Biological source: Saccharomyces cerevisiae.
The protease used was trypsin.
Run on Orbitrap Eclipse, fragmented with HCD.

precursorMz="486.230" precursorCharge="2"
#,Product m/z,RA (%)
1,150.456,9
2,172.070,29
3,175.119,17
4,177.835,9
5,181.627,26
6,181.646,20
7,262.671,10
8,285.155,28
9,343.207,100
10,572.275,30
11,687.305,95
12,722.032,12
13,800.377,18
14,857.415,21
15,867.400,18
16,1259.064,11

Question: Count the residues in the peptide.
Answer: Residue count: 9.

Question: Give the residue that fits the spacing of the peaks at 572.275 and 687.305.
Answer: Taking the difference yields 115.030, in agreement with aspartate (D), residue mass 115.027.

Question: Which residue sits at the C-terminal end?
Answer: That is arginine (R).

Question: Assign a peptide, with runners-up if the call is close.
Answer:
  NGLDNDPAR (confidence 99%)

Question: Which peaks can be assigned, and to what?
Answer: 175.119 = y_1, 343.207 = y_3, 572.275 = y_5, 687.305 = y_6, 800.377 = y_7, 857.415 = y_8, 172.070 = b_2, 285.155 = b_3

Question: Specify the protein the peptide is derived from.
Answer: Uncharacterized vacuolar membrane protein YNL115C (YNL115C, P53925), residues 4 to 12.